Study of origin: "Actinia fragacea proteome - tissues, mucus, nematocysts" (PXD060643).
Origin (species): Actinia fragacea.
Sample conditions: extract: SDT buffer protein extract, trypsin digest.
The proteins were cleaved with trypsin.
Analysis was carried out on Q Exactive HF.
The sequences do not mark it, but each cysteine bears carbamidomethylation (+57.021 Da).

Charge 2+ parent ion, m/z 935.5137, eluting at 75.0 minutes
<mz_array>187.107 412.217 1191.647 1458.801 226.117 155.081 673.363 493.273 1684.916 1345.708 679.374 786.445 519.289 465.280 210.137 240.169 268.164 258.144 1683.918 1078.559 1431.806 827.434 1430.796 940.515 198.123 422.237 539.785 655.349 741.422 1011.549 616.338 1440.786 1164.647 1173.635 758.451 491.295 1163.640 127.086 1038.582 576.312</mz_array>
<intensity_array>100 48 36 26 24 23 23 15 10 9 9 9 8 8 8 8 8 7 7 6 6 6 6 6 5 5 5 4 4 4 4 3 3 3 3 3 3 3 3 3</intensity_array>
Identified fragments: 187.107 y2+; 412.217 y5+; 1191.647 b14+; 1458.801 b17+; 226.117 internal PGA; 155.081 b2+; 673.363 b8+; 493.273 internal PGLPGA; 1684.916 b20+ isotope; 1345.708 b16+; 679.374 y8+; 519.289 internal PGPPGL; 268.164 internal PGL; 258.144 y3+; 1683.918 b20+; 1078.559 b13+; 827.434 b10+; 422.237 internal PGLPG; 655.349 b8-H2O+; 1440.786 b17-H2O+; 1173.635 b14-H2O+; 127.086 a2+
Peptide call: GPPGPPGLPGPPGLPGLPGAPA
Confidence: 0.90
Modifications: none | Calculated mass: 1869.0149 Da | Cleavages seen: 9 of 21 | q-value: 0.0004 | Source protein: Collagen alpha-1(IX) chain-like (LOC116296641, A0A6P8I6A9) | Protein positions: 99-120 | Observed mass: 1869.013 Da | Termini: one end was not made by the enzyme